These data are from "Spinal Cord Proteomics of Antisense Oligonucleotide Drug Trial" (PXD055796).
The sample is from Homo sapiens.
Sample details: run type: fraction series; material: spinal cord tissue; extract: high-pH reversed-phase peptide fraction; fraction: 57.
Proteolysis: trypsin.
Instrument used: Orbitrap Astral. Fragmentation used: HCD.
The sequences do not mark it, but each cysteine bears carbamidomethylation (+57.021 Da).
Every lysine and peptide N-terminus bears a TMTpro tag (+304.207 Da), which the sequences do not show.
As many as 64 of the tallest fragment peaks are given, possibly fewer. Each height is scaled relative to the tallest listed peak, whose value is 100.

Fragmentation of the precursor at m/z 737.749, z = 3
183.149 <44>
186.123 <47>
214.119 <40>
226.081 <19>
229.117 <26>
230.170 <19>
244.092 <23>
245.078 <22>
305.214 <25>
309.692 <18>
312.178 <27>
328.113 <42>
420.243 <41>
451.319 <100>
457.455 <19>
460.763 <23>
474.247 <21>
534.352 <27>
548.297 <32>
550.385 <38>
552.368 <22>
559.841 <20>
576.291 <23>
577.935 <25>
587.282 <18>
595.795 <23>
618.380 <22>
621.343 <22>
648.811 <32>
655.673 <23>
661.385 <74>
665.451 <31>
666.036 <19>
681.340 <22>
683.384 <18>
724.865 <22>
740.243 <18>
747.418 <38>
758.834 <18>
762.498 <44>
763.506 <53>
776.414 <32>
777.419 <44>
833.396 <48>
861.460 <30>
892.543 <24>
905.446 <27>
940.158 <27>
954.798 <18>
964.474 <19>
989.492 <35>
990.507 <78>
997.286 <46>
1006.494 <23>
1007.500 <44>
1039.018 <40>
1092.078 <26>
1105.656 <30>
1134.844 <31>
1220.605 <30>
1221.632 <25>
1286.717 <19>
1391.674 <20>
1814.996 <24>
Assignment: DVVENEEASASIIVK
Chance of being right: 99%
Chemical formula: C84[13C]14H165N19[15N]4O33
Calculated mass: 2210.2291 Da
Bonds covered: 7 of 14
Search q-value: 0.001
Source protein: Dihydropteridine reductase (QDPR, P09417)
Residues: 41-55
Taxon: Homo sapiens
Termini: one end was not made by the enzyme
Identified fragments:
451.319: y1
990.507: b6
420.243: b1
550.385: y2
747.418: b4
861.460: b5
305.214: tag ion
618.380: b3